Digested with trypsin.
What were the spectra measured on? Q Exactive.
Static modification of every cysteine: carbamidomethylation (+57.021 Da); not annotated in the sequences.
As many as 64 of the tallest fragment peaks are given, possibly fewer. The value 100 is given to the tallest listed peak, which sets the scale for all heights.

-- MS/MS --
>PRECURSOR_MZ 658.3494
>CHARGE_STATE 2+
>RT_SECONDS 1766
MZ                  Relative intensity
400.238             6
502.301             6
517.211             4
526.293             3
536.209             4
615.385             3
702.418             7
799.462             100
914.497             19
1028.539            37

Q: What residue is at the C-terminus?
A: R (arginine).

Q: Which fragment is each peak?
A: 502.301 y4, 615.385 y5 +I, 702.418 y6 +S, 799.462 y7 +P, 400.238 y7^2, 914.497 y8 +D, 1028.539 y9 +N, 526.293 int PSILD

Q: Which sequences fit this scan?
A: SSINDPSILDVR
How sure: confident